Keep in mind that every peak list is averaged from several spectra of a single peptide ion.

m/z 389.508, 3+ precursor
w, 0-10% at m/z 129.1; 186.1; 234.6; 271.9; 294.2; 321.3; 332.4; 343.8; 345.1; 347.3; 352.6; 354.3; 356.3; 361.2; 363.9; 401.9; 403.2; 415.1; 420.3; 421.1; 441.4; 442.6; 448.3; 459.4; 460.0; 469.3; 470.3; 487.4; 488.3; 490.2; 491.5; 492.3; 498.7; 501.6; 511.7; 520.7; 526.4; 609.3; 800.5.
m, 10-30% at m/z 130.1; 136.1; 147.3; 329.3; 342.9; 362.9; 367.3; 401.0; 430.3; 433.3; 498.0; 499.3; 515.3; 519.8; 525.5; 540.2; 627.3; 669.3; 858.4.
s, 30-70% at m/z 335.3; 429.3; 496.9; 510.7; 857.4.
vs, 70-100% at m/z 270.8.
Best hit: HRMDEMGYK
Assignment confidence: 99%
Modified residues: none | Molecular formula: C48H75N15O15S2 | Bonds covered: 7 of 8 | Source protein: 2-isopropylmalate synthase (leuA, P09151) | Location: 339-347 | Protein's organism: Escherichia coli | Residues the ladder does not order: M3-D4
Ions assigned: 147.3 = y1 | 367.3 = y3 | 627.3 = y5 | 515.3 = y8++ | 294.2 = b2 | 540.2 = b4 | 270.8 = b4++ | 669.3 = b5 | 335.3 = b5++ | 800.5 = b6 | 401.0 = b6++ | 857.4 = b7 | 429.3 = b7++ | 510.7 = b8++ | 129.1 = y1-H2O | 130.1 = y1-NH3 | 609.3 = y5-H2O | 420.3 = b7-H2O++ | 136.1 = imm. Y | 858.4 = b7 isotope

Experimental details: The sample material stems from Escherichia coli. Fragmentation was done with CID. Low-resolution MS/MS; allow 0.5 m/z on fragment masses.